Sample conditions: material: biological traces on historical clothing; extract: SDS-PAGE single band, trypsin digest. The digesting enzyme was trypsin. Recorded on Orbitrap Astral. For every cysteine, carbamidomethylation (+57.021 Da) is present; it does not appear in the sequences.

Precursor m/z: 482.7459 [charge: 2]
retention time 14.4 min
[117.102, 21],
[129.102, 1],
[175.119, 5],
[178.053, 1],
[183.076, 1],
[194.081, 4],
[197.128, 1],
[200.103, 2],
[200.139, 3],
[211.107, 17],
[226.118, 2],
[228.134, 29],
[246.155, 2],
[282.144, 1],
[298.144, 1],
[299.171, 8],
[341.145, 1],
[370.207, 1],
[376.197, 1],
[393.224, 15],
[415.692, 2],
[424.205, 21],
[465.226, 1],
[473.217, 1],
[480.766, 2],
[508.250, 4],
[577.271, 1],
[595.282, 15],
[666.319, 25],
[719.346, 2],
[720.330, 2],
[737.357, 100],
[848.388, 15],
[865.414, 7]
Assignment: VQAASDFAR
Est. probability: 99%
Modified residues: none
Formula: C41H65N13O14
Monoisotopic mass: 963.4774 Da
Precursor error: -0.2 ppm
Bond coverage: 8 of 8
Residues whose order the peaks leave open: none
Fragment matches: 175.119: y_1, 200.103: QA internal, 200.139: a_2, 211.107: b_2-NH3, 228.134: b_2, 246.155: y_2, 282.144: b_3-NH3, 298.144: y_5++, 299.171: b_3, 370.207: b_4, 376.197: y_3-NH3, 393.224: y_3, 424.205: y_8-H2O++, 508.250: y_4, 577.271: y_5-H2O, 595.282: y_5, 666.319: y_6, 720.330: y_7-NH3, 737.357: y_7, 848.388: y_8-NH3, 865.414: y_8